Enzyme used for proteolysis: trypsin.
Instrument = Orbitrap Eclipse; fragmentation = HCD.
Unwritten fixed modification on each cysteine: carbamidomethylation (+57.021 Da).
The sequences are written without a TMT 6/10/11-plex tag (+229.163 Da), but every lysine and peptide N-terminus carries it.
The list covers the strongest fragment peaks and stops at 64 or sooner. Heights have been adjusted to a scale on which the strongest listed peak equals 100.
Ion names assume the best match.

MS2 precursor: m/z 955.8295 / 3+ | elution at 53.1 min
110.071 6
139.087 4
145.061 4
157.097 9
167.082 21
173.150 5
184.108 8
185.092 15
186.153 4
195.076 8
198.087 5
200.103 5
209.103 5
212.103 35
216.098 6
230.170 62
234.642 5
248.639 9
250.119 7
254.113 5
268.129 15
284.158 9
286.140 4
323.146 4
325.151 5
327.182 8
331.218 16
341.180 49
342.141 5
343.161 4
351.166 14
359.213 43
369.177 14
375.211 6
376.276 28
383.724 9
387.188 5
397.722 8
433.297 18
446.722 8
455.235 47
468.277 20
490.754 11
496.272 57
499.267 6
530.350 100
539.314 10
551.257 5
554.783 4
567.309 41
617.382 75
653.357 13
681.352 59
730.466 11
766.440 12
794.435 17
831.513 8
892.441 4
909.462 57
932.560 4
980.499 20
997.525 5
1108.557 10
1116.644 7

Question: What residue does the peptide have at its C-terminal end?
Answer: K, lysine.

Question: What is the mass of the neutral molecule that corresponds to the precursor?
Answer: Using (m/z − 1.00728) × 3, the mass is 2864.467 Da.

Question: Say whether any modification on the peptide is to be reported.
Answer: None.

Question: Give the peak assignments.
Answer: imm(H) 110.071, internal SG 145.061, internal PS-CO 157.097, internal PS-H2O 167.082, internal PN-CO 184.108, internal PS 185.092, internal QS-H2O 198.087, internal AQ 200.103, internal HA 209.103, internal PN 212.103, internal QS 216.098, whole tag 230.170, b_2++ 248.639, internal PST-H2O 268.129, b_3++ 284.158, internal PST 286.140, internal HAN 323.146, a_1+ 331.218, b_4++ 341.180, internal NID 343.161, b_1+ 359.213, y_1+ 376.276, internal PSTT 387.188, b_5++ 397.722, y_2+ 433.297, b_6-NH3++ 446.722, b_6++ 455.235, a_2+ 468.277, b_7++ 490.754, b_2+ 496.272, y_3+ 530.350, a_3+ 539.314, b_8++ 554.783, b_3+ 567.309, y_4+ 617.382, a_4+ 653.357, b_4+ 681.352, y_5+ 730.466, a_5+ 766.440, b_5+ 794.435, y_6+ 831.513, b_6-NH3+ 892.441, b_6+ 909.462, y_7+ 932.560, b_7+ 980.499, b_8+ 1108.557, y_9+ 1116.644

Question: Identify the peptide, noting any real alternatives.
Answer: EHANIDAQSGSQAPNPSTTISPGK
How sure: firm, 99%
Next best: none close